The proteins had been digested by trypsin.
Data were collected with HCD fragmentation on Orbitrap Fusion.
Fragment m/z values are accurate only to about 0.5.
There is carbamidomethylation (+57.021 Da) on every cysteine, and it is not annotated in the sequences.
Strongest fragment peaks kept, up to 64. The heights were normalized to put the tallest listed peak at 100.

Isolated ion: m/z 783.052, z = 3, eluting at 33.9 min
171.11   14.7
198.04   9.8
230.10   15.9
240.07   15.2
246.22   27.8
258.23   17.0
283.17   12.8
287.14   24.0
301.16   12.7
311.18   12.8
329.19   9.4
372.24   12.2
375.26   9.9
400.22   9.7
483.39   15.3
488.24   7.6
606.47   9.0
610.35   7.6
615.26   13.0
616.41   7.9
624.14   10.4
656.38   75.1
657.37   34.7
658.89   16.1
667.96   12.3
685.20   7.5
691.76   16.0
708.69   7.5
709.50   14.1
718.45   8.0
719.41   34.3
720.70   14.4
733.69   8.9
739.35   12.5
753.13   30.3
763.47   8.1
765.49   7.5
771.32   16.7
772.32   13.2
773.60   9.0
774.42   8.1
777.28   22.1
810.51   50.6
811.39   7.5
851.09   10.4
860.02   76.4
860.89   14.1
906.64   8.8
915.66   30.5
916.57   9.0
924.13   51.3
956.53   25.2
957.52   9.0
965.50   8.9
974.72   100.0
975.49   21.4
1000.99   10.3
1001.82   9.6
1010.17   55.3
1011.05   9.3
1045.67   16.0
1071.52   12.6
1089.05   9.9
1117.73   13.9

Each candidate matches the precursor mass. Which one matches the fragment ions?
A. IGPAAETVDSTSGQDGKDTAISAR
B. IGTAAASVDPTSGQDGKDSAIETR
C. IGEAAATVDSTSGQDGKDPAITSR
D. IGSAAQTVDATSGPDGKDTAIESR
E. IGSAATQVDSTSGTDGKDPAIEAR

Candidate E, IGSAATQVDSTSGTDGKDPAIEAR. A count of matched b and y ions gives 7 for A, 6 for B, 4 for C, 12 for D and 23 for E.

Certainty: 99%
Identified fragments:
171.11  b2
230.10  a3
240.07  b3-H2O
246.22  y2
258.23  b3
301.16  a4
311.18  b4-H2O
329.19  b4
372.24  a5
375.26  y3
400.22  b5
488.24  y4
606.47  y12-H2O²⁺
615.26  y12²⁺
656.38  y6
657.37  y6+i
658.89  y13²⁺
709.50  y14²⁺
753.13  y15²⁺
771.32  y7
777.28  precursor-H2O³⁺
810.51  y16²⁺
851.09  y17-H2O²⁺
860.02  y17²⁺
924.13  y18²⁺
956.53  y9
957.52  y9+i
974.72  y19²⁺
1010.17  y20²⁺
1045.67  y21²⁺
1071.52  y10
1089.05  y22²⁺
1117.73  y23²⁺